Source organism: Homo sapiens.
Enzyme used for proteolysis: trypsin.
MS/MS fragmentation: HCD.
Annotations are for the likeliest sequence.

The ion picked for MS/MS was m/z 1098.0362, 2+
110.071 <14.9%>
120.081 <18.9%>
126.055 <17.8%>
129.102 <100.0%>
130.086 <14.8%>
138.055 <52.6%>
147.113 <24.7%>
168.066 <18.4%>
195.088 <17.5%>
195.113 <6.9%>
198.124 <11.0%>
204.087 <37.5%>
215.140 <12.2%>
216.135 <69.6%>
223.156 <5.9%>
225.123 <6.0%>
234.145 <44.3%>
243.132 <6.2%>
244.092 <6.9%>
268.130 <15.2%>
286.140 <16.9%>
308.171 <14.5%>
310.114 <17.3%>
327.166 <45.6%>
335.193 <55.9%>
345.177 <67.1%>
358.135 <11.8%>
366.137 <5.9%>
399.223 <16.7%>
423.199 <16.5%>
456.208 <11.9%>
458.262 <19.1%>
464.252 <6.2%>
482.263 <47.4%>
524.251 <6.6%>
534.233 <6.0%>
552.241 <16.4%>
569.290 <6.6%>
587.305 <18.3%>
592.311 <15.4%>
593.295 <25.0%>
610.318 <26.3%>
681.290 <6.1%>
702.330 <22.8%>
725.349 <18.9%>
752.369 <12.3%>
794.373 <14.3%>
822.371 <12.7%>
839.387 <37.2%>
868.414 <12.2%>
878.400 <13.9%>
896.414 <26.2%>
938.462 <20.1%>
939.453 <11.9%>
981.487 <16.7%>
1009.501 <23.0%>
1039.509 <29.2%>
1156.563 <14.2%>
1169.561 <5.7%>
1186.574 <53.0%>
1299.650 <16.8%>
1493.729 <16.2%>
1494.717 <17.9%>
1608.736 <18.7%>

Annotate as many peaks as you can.
147.11 y1; 234.15 y2; 335.19 y3; 482.26 y4; 610.32 y5; 725.35 y6; 839.39 y7; 938.46 y8; 1039.51 y9; 1186.57 y10; 1299.65 y11; 1493.73 y13; 216.14 b2; 345.18 b3; 458.26 b4; 587.31 b5; 702.33 b6; 896.41 b8; 1009.50 b9; 1156.56 b10; 129.10 y1-H2O; 130.09 y1-NH3; 464.25 y4-H2O; 592.31 y5-H2O; 593.30 y5-NH3; 822.37 y7-NH3; 1169.56 y10-NH3; 198.12 b2-H2O; 327.17 b3-H2O; 569.29 b5-H2O; 878.40 b8-H2O; 868.41 a8; 195.09 GH internal; 215.14 EI-CO internal; 225.12 EI-H2O internal; 243.13 EI internal; 244.09 DQ internal; 308.17 GHI internal; 310.11 N(deam)GH internal; 358.14 NDQ internal; 423.20 N(deam)GHI internal; 110.07 imm H; 120.08 imm F

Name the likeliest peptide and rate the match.
SKEIEN(deam)GHIFTVNDQFTSK
Match confidence: 0.99